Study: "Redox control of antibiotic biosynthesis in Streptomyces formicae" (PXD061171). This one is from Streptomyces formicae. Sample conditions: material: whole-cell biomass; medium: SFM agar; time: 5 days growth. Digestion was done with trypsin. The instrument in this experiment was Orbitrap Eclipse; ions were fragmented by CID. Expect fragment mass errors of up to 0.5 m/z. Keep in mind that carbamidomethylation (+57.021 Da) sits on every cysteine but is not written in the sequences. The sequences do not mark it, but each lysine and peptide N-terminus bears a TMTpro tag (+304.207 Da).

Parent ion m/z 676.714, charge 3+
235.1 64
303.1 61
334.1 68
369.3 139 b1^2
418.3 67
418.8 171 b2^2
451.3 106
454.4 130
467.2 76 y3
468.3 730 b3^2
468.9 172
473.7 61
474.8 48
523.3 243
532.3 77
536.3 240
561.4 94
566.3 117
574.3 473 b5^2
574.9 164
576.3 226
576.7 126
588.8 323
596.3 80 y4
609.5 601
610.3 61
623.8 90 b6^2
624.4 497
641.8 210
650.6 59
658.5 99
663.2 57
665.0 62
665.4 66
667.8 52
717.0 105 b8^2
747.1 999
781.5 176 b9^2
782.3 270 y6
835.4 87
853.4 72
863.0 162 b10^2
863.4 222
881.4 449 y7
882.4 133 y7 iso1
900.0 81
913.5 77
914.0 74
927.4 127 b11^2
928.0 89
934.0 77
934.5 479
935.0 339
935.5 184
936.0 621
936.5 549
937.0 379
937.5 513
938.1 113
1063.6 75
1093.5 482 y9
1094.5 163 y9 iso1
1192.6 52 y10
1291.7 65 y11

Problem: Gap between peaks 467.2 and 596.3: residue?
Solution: A gap of 129.1 fits glutamate (E), residue mass 129.0.

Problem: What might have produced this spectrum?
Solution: KVVPDVGEEYER
Estimated confidence: high, 99%

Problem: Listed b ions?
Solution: b1, b2, b3, b5, b6, b8, b9, b10 and b11.

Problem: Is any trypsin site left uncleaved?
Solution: missed=1; after K1.

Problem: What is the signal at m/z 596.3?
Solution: Ion: y4. m/z: 596.3. Corresponds to the last 4 residues (EYER), charge 1+.

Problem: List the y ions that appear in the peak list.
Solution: y3, y4, y6, y7, y9, y10 and y11.